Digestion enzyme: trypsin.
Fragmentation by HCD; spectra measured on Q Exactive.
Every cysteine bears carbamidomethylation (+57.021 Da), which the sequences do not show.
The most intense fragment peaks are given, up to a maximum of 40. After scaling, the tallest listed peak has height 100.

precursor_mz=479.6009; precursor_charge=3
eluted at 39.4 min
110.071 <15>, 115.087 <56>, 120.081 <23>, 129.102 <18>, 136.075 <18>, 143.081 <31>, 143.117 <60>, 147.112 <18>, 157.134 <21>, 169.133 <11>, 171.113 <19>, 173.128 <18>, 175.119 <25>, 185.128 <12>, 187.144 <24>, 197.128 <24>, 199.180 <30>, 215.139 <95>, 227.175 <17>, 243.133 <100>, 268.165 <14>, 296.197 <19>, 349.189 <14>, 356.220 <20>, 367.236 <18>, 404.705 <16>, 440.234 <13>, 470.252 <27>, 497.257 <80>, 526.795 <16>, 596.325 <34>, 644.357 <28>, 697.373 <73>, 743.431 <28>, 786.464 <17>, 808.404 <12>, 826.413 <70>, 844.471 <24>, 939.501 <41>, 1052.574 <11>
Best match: AAIELLETVGHQR - 99%
Mods: none
Explained intensity: 68%
Bond coverage: 9 of 12
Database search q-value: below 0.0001
Precursor neutral mass: 1435.781 Da
Order taken from the database: I3-E4, H11-Q12
Identified fragments:
110.071 <15> "Imm-H", 115.087 <56> "a2", 120.081 <23> "none", 129.102 <18> "none", 136.075 <18> "none", 143.081 <31> "b2", 143.117 <60> "none", 147.112 <18> "none", 157.134 <21> "int. AI-CO", 169.133 <11> "none", 171.113 <19> "none", 173.128 <18> "none", 175.119 <25> "y1", 185.128 <12> "int. AI", 187.144 <24> "none", 197.128 <24> "none", 199.180 <30> "int. LL-CO", 215.139 <95> "int. IE-CO", 227.175 <17> "int. LL", 243.133 <100> "int. IE", 268.165 <14> "none", 296.197 <19> "none", 349.189 <14> "y6++", 356.220 <20> "int. IEL", 367.236 <18> "none", 404.705 <16> "y7-H2O++", 440.234 <13> "y3", 470.252 <27> "y8++", 497.257 <80> "y4", 526.795 <16> "y9++", 596.325 <34> "y5", 644.357 <28> "none", 697.373 <73> "y6", 743.431 <28> "none", 786.464 <17> "none", 808.404 <12> "y7-H2O", 826.413 <70> "y7", 844.471 <24> "none", 939.501 <41> "y8", 1052.574 <11> "y9"